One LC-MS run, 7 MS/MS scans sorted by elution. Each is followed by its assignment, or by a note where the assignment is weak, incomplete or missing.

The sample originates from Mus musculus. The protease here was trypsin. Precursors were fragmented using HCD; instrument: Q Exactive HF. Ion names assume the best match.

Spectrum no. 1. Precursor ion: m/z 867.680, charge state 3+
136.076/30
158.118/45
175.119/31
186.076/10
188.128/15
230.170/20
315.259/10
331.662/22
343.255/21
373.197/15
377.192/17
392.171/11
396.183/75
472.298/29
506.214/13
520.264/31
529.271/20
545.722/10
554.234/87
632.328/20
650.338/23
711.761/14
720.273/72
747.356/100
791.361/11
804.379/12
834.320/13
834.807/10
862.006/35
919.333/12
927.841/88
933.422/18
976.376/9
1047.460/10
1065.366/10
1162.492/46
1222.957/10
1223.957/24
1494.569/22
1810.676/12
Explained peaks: 175.119 is y1, 392.171 is y3, 506.214 is y4, 331.662 is y5++, 791.361 is y6, 396.183 is y6++, 554.234 is y9++, 720.273 is y12++, 834.807 is y14++, 927.841 is y16++, 1065.366 is y18++, 343.255 is b1, 472.298 is b2, 632.328 is b3, 747.356 is b4, 804.379 is b5, 933.422 is b6, 1047.460 is b7, 1162.492 is b8, 1494.569 is b11, 1810.676 is b14, 545.722 is y9-NH3++, 711.761 is y12-NH3++, 919.333 is y16-NH3++, 315.259 is a1, 862.006 is p-NH3+++, 230.170 is cleaved tag
Call: [TMT6plex]-LEC[Carbamidomethyl]N[Deamidated]GENDC[Carbamidomethyl]GDNSDERNC[Carbamidomethyl]GR
Confidence in the match: almost certain, 99%
Close rivals: none
Calculated mass: 2600.0125 Da

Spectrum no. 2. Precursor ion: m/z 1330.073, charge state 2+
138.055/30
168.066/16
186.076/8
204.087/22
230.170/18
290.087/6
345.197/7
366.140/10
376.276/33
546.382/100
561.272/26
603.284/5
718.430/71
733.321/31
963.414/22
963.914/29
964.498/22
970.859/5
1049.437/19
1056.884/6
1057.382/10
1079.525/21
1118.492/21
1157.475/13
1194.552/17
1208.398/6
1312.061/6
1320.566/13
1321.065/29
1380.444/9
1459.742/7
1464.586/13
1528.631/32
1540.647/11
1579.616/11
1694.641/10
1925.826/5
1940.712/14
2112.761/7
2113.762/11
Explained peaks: 376.276 is y1, 546.382 is y3, 718.430 is y5, 964.498 is y7, 1079.525 is y8, 1194.552 is y9, 1540.647 is y12, 1925.826 is y16, 963.414 is y16++, 1049.437 is y18++, 1157.475 is y20++, 345.197 is b1, 561.272 is b3, 733.321 is b5, 1118.492 is b9, 1464.586 is b12, 1579.616 is b13, 1694.641 is b14, 1940.712 is b16, 970.859 is b16++, 2112.761 is b18, 1056.884 is b18++, 1320.566 is p-H2O++, 1321.065 is p-NH3++, 230.170 is cleaved tag, 963.914 is y16++ isotope, 1057.382 is b18++ isotope, 2113.762 is b18 isotope
Call: [TMT6plex]-DTDGDGRGDAC[Carbamidomethyl]DDDMDGDGIK[TMT6plex] with an M+1 precursor
Confidence in the match: almost certain, 99%
Close rivals: none
Calculated mass: 2657.1223 Da

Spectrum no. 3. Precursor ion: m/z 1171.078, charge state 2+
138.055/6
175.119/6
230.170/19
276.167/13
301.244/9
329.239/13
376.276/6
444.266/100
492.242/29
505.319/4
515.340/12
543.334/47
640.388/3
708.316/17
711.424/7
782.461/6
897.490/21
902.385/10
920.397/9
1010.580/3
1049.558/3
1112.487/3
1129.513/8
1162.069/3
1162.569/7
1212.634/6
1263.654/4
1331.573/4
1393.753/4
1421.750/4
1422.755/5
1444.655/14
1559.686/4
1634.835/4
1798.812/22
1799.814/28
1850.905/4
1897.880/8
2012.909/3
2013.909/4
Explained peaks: nothing assigned
Call: no confident match

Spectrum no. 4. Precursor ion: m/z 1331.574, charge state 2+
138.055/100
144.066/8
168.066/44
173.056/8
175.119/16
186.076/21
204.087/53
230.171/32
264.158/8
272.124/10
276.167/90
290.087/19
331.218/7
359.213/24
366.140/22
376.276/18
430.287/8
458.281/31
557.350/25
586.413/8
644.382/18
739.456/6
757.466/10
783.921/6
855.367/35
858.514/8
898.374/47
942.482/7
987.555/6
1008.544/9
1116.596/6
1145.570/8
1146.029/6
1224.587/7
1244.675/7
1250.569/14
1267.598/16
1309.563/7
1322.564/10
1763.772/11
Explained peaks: 175.119 is y1, 276.167 is y2, 858.514 is b6, 987.555 is b7, 1322.564 is p-H2O++, 230.171 is cleaved tag
Call: [TMT6plex]-VVSLTEEC[Carbamidomethyl]C[Carbamidomethyl]AEGADPTC[Carbamidomethyl]YDTR
Confidence in the match: about even, 60%
Close rivals: none

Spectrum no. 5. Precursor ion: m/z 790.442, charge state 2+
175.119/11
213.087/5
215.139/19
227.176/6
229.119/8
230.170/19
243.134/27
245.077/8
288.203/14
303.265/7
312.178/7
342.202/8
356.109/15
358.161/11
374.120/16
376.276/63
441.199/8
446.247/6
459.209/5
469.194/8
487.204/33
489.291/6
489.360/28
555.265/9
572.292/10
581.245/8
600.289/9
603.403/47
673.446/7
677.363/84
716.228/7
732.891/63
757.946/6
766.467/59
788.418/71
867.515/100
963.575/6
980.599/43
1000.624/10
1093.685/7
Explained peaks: 376.276 is y1, 489.360 is y2, 603.403 is y3, 766.467 is y4, 867.515 is y5, 980.599 is y6, 1093.685 is y7, 243.134 is b2, 487.204 is b4, 600.289 is b5, 963.575 is y6-NH3, 469.194 is b4-H2O, 215.139 is a2, 459.209 is a4, 572.292 is a5, 227.176 is internal LL, 229.119 is internal DL, 245.077 is internal ED, 342.202 is internal DLL, 356.109 is internal EED-H2O, 358.161 is internal EDL, 374.120 is internal EED, 230.170 is cleaved tag
Call: IEEDLLTYNIK[TMT6plex]
Confidence in the match: almost certain, 98%
Close rivals: none
Calculated mass: 1578.8708 Da

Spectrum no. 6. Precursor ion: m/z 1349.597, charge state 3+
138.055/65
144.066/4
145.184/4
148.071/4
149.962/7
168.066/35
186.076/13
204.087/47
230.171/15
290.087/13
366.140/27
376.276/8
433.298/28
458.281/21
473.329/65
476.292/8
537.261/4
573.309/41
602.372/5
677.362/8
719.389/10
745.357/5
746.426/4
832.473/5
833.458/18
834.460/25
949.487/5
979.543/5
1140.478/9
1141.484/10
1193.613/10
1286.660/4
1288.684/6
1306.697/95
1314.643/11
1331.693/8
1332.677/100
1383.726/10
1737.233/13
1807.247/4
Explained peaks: 376.276 is y1, 433.298 is y2, 719.389 is y5, 832.473 is y6, 979.543 is y7, 1286.660 is y10, 230.171 is cleaved tag
Call: [TMT6plex]-DNGDC[Carbamidomethyl]DQFC[Carbamidomethyl]REEQNSVVC[Carbamidomethyl]SC[Carbamidomethyl]ASGYFLGNDGK[TMT6plex]
Confidence in the match: about even, 60%
Close rivals: none

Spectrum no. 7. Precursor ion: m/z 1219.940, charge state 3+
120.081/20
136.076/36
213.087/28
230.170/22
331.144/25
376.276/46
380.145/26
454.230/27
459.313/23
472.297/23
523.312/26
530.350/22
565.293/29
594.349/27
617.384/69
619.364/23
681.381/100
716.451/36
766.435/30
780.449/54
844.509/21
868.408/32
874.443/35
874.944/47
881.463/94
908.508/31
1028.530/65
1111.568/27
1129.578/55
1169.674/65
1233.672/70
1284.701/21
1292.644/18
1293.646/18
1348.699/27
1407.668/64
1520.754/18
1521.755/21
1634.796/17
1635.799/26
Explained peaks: 376.276 is y1, 523.312 is y2, 594.349 is y3, 681.381 is y4, 780.449 is y5, 908.508 is y6, 1233.672 is y9, 1348.699 is y10, 874.944 is y14++, 472.297 is b2, 619.364 is b3, 766.435 is b4, 881.463 is b5, 1028.530 is b6, 1129.578 is b7, 1292.644 is b8, 1407.668 is b9, 1520.754 is b10, 1634.796 is b11, 459.313 is y2-CH4SO, 530.350 is y3-CH4SO, 617.384 is y4-CH4SO, 716.451 is y5-CH4SO, 844.509 is y6-CH4SO, 1169.674 is y9-CH4SO, 1284.701 is y10-CH4SO, 1111.568 is b7-H2O, 213.087 is internal DP, 331.144 is internal LC[Carbamidomethyl]G, 380.145 is internal TYD, 454.230 is internal PDLQ, 120.081 is immonium F, 136.076 is immonium Y, 230.170 is cleaved tag, 1293.646 is b8 isotope, 1521.755 is b10 isotope, 1635.799 is b11 isotope
Call: [TMT6plex]-LEFFDFTYDLNLC[Carbamidomethyl]GLTEDPDLQVSAM[Oxidation]K[TMT6plex] with an M+2 precursor
Confidence in the match: almost certain, 99%
Close rivals: none
Calculated mass: 3654.7879 Da